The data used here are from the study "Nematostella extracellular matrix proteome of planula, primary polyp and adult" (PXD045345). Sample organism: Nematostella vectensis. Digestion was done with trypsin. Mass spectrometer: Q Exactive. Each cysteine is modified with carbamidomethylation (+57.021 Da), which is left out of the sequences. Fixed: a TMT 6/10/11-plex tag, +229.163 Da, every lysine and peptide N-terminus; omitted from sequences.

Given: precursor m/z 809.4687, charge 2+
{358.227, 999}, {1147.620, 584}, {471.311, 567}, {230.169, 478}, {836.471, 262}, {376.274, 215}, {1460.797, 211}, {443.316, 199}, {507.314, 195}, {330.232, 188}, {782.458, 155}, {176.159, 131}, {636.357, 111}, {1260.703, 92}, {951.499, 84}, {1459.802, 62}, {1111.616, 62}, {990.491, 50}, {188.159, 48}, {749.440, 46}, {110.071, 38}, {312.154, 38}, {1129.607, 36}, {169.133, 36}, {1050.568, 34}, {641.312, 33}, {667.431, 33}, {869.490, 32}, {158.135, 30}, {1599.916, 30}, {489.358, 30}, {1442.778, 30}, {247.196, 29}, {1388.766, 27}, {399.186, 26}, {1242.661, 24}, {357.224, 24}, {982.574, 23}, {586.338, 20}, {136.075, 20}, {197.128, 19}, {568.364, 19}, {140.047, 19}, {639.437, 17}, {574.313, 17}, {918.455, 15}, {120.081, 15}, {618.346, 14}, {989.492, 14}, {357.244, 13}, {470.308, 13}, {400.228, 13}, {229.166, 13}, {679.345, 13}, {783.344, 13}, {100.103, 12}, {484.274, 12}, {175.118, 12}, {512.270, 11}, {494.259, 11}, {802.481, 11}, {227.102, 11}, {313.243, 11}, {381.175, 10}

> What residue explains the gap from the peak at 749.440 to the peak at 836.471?
They sit 87.031 apart, and that matches serine (S) (residue mass 87.032).

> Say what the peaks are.
376.274 -> y1 | 507.314 -> y2 | 636.357 -> y3 | 749.440 -> y4 | 836.471 -> y5 | 951.499 -> y6 | 1050.568 -> y7 | 1147.620 -> y8 | 574.313 -> y8^2 | 1260.703 -> y9 | 358.227 -> b1 | 471.311 -> b2 | 568.364 -> b3 | 667.431 -> b4 | 782.458 -> b5 | 869.490 -> b6 | 982.574 -> b7 | 1111.616 -> b8 | 1242.661 -> b9 | 618.346 -> y3-H2O | 1129.607 -> y8-H2O | 330.232 -> a1 | 443.316 -> a2 | 639.437 -> a4 | 169.133 -> int. PV-CO | 197.128 -> int. PV | 312.154 -> int. PVD | 399.186 -> int. PVDS | 512.270 -> int. PVDSL | 641.312 -> int. PVDSLE | 230.169 -> whole tag

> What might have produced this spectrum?
QIPVDSLEMK
Posterior probability: 0.99

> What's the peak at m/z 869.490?
The identity of the m/z 869.490 peak is b6: the first 6 residues (QIPVDS), charge 1+.